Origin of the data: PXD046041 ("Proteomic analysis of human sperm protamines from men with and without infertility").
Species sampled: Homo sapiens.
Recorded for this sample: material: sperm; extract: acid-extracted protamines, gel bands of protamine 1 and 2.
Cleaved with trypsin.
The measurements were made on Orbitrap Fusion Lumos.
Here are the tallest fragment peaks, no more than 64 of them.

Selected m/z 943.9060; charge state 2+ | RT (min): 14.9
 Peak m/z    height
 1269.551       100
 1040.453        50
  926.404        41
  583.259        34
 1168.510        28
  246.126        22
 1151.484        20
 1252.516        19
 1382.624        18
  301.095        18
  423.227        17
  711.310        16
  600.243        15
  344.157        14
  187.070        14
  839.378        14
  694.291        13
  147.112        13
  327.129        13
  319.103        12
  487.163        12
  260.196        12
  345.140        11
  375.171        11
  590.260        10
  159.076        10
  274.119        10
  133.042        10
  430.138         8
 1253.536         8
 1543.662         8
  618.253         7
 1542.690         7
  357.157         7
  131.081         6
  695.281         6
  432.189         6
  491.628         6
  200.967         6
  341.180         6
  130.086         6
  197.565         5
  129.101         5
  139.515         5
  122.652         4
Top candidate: GEGTC(+57.02)ITQNSQQC(+57.02)M(+31.99)LK
Est. probability: 90%
Formula: C72H123N23O30S3 | Monoisotopic mass: 1885.7968 Da | Error: +0.3 ppm | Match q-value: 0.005 | Species: Homo sapiens | Order taken from the database: G1-E2, G3-T4
Assignments:
* 1269.55 = y10
* 1040.45 = y8
* 926.40 = y7
* 583.26 = y4
* 1168.51 = y9
* 246.13 = internal-C(+57.02)I-CO
* 1151.48 = y9-NH3
* 1252.52 = y10-NH3
* 1382.62 = y11
* 301.10 = internal-GTC(+57.02)-H2O
* 423.23 = y3
* 711.31 = y5
* 600.24 = b6-H2O
* 344.16 = internal-TQN
* 187.07 = b2
* 839.38 = y6
* 694.29 = y5-NH3
* 147.11 = y1
* 327.13 = b4-H2O
* 319.10 = internal-GTC(+57.02)
* 487.16 = b5-H2O
* 260.20 = y2
* 345.14 = b4
* 375.17 = internal-TC(+57.02)I
* 590.26 = a6
* 159.08 = a2
* 274.12 = internal-C(+57.02)I
* 133.04 = Imm-C(cam)
* 618.25 = b6
* 1542.69 = y12
* 357.16 = internal-TC(+57.02)I-H2O
* 432.19 = internal-GTC(+57.02)I
* 130.09 = y1-NH3
* 129.10 = y1-H2O